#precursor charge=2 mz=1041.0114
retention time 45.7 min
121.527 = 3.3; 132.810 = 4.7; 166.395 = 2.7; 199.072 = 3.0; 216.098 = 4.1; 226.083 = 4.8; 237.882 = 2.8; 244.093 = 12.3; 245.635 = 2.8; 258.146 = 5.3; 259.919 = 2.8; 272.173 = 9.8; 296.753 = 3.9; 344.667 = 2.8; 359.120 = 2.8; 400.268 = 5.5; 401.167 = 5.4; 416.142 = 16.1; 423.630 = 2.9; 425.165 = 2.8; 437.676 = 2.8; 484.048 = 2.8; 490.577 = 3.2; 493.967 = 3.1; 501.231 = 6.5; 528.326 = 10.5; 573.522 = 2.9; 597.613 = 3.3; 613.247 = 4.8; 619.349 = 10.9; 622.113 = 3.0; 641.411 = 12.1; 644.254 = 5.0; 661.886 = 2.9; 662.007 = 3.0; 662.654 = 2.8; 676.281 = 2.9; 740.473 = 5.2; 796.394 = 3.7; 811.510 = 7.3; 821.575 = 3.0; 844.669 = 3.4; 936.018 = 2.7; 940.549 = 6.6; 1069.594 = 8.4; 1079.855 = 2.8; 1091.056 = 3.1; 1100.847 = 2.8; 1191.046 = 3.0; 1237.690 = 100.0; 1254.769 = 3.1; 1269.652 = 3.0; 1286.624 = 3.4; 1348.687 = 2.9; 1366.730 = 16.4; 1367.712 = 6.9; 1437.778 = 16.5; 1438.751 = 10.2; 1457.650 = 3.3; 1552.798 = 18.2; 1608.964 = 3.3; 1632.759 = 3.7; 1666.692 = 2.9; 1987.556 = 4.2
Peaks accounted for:
| m/z | ion |
|---|---|
| 216.098 | a_2+ |
| 226.083 | b_2-H2O+ |
| 244.093 | b_2+ |
| 272.173 | y_2+ |
| 359.120 | b_3+ |
| 400.268 | y_3+ |
| 401.167 | int N(deam)GID |
| 416.142 | b_4+ |
| 528.326 | y_4+ |
| 619.349 | y_11++ |
| 641.411 | y_5+ |
| 644.254 | b_6+ |
| 740.473 | y_6+ |
| 811.510 | y_7+ |
| 1069.594 | y_9+ |
| 1237.690 | y_11+ |
| 1366.730 | y_12+ |
| 1437.778 | y_13+ |
| 1552.798 | y_14+ |
Top candidate: NEN(deam)GIDAEPAEEAVIQKPR
Estimated probability: 98%
Mods: deamidation on N3
Formula: C87H141N25O34
Calculated monoisotopic mass: 2080.0073 Da
Matched intensity: 63%
Bonds covered: 14 of 18
Protein match: Transmembrane protein 237 (TMEM237, Q96Q45)
Position in protein: 110-128
Taxon: Homo sapiens
Neutral mass: 2080.008 Da

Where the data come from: Sample species: Homo sapiens. Sample details: clinical group: histologically normal; time: adult; material: retina; extract: basic reversed-phase peptide fractionation; method: basic reversed-phase fractionation, LTQ Orbitrap Elite; fraction: 13. The digest was prepared with trypsin. The data were collected using HCD fragmentation.